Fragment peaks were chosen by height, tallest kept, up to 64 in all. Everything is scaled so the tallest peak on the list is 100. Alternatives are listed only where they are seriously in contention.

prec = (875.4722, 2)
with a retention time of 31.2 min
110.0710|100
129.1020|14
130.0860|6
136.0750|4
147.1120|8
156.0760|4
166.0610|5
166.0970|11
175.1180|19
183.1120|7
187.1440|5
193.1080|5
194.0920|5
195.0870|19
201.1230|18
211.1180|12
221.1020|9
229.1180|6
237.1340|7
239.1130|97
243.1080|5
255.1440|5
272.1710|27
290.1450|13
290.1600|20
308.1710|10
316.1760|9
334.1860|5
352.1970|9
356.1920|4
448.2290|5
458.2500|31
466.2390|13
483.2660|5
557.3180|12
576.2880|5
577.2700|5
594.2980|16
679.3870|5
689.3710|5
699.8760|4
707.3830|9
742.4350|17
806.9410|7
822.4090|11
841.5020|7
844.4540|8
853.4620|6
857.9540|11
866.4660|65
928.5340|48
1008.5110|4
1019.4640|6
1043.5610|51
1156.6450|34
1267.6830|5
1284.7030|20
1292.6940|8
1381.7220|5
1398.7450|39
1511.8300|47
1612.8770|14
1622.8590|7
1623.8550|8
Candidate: HTLNQIDSVK[Carbamidomethyl]VWPR [fairly high]
Mods: carbamidomethylation on K10
Theoretical neutral mass: 1748.9322 Da
Source protein: Alpha-2-HS-glycoprotein (AHSG, P12763)
Location: 58-71
Protein's organism: Bos taurus
Precursor neutral mass: 1748.930 Da
Residues whose order the peaks leave open: none
Peak assignments:
- imm H, 110.0710
- y1, 175.1180
- ID-CO internal, 201.1230
- a2, 211.1180
- b2-H2O, 221.1020
- ID internal, 229.1180
- b2, 239.1130
- NQ internal, 243.1080
- y2-NH3, 255.1440
- y2, 272.1710
- b3-H2O, 334.1860
- b3, 352.1970
- LNQ internal, 356.1920
- b4-H2O, 448.2290
- y3, 458.2500
- b4, 466.2390
- y4, 557.3180
- b5-H2O, 576.2880
- b5-NH3, 577.2700
- b5, 594.2980
- a6, 679.3870
- b6-H2O, 689.3710
- y11++, 699.8760
- b6, 707.3830
- y5, 742.4350
- y13++, 806.9410
- b7, 822.4090
- y6, 841.5020
- p-H2O++, 866.4660
- y7, 928.5340
- b9, 1008.5110
- y8, 1043.5610
- y9, 1156.6450
- y10-NH3, 1267.6830
- y10, 1284.7030
- b11, 1292.6940
- y11-NH3, 1381.7220
- y11, 1398.7450
- y12, 1511.8300
- y13, 1612.8770

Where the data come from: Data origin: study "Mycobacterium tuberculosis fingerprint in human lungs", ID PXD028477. Species in the dataset: Homo sapiens and Mycobacterium tuberculosis H37Rv. Proof-of-concept study testing whether pulmonary tuberculosis can be diagnosed from exhaled breath condensate (EBC) by detecting Mycobacterium tuberculosis lipids, lipoarabinomannan and proteins. Label-free proteomics compared individual EBCs from smear-positive adult TB patients and culture- or smear-positive children with healthy adults, healthy children and adults with bacterial pneumonia, and followed some children during anti-TB treatment. Sample details: material: exhaled breath condensate; extract: total protein, trypsin digest. Digest: trypsin. Spectra from Q Exactive HF-X.